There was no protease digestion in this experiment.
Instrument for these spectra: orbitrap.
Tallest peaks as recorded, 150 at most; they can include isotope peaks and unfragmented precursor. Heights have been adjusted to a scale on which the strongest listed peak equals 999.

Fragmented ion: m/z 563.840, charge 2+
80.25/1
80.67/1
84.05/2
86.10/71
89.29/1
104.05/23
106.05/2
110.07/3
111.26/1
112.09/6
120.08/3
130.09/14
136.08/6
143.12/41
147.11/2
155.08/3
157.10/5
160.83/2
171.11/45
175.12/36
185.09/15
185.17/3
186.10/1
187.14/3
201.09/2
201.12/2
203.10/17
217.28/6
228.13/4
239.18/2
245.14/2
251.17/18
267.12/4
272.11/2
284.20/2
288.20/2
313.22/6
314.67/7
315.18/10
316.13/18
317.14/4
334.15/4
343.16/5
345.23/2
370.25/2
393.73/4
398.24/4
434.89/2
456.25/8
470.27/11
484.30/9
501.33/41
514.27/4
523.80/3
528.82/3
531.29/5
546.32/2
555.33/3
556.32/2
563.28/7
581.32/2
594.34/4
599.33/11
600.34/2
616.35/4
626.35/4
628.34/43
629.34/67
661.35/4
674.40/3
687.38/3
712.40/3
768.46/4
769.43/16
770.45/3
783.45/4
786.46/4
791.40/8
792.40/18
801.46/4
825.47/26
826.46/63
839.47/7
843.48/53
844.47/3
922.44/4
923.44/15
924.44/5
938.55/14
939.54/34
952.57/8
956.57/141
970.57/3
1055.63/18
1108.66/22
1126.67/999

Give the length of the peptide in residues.
11 residues.

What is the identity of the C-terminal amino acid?
R = arginine.

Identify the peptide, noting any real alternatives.
AVIGGIDGRLR (confidence 99%)

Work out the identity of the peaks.
1126.67: prec+ | 956.57: y9+ | 86.10: imm. L/I | 826.46: y8-NH3+ | 843.48: y8+ | 171.11: b2+ | 501.33: y4+ | 143.12: a2+ | 175.12: y1+ | 939.54: y9-NH3+ | 825.47: y8-H2O+ | 1055.63: y10+ | 769.43: y7-NH3+ | 938.55: y9-H2O+ | 470.27: y9-NH3++ | 599.33: y5-NH3+ | 484.30: y4-NH3+ | 952.57: b10+ | 839.47: b9+ | 112.09: imm. R-NH3 | 343.16: int GGID | 786.46: y7+ | 393.73: y7++ | 626.35: b7+ | 228.13: int IGG | 398.24: b5+ | 616.35: y5+ | 555.33: prec-NH3++ | 288.20: y2+ | 284.20: b3+ | 370.25: a5+

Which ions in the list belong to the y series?
y1, y2, y4, y5, y7, y8, y9 and y10.

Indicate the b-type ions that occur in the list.
b2, b3, b5, b7, b9 and b10.

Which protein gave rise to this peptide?
E3 ubiquitin-protein ligase HERC2 (HERC2, O95714), residues 2208 to 2218.